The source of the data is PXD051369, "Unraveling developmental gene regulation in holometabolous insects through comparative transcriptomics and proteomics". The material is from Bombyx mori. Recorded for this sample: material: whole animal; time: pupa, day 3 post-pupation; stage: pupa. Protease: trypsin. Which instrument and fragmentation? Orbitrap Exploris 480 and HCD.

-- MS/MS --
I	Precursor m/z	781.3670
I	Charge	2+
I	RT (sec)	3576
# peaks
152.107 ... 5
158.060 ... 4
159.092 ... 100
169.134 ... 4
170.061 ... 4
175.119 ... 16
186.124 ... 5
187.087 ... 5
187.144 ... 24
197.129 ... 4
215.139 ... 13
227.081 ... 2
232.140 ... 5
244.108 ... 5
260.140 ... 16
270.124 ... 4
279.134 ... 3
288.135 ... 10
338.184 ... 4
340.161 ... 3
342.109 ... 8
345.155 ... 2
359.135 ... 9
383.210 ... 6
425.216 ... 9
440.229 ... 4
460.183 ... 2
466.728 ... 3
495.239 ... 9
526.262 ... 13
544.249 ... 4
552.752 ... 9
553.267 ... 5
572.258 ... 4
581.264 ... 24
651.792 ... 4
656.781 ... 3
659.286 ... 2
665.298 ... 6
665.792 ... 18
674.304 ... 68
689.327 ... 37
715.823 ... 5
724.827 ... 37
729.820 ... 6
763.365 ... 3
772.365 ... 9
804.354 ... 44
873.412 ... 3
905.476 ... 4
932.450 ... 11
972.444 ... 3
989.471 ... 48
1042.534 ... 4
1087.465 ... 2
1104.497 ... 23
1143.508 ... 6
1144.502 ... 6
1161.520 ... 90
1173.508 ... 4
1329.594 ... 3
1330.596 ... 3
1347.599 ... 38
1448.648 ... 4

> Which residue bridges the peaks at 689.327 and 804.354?
The step is 115.027; aspartate (D) has residue mass 115.027 and matches it.

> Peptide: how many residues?
13 residues.

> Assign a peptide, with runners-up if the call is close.
  LTWGDGKDYTSYR [99%]

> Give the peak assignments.
159.092 = immonium W | 175.119 = y1+ | 186.124 = int(GK) | 187.144 = a2+ | 197.129 = b2-H2O+ | 215.139 = b2+ | 244.108 = int(WG) | 260.140 = int(TW-CO) | 270.124 = int(TW-H2O) | 288.135 = int(TW) | 338.184 = y2+ | 345.155 = int(TWG) | 359.135 = int(WGD) | 383.210 = b3-H2O+ | 425.216 = y3+ | 440.229 = b4-H2O+ | 460.183 = int(TWGD) | 466.728 = y7++ | 495.239 = y8++ | 526.262 = y4+ | 552.752 = y9++ | 572.258 = y10-H2O++ | 581.264 = y10++ | 665.298 = y11-H2O++ | 665.792 = y11-NH3++ | 674.304 = y11++ | 689.327 = y5+ | 715.823 = y12-H2O++ | 724.827 = y12++ | 772.365 = precursor-H2O++ | 804.354 = y6+ | 873.412 = b8+ | 932.450 = y7+ | 972.444 = y8-NH3+ | 989.471 = y8+ | 1087.465 = y9-NH3+ | 1104.497 = y9+ | 1143.508 = y10-H2O+ | 1144.502 = y10-NH3+ | 1161.520 = y10+ | 1329.594 = y11-H2O+ | 1330.596 = y11-H2O+ isotope | 1347.599 = y11+ | 1448.648 = y12+

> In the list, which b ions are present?
b2 and b8.

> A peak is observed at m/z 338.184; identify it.
m/z 338.184 corresponds to y2+, i.e. the last 2 residues (YR), charge 1+.

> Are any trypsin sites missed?
1 missed, following K7.

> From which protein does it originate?
30K protein 13 (692790, Q2PQU4), residues 310 to 322 (not unique: other genes encoding it, 1).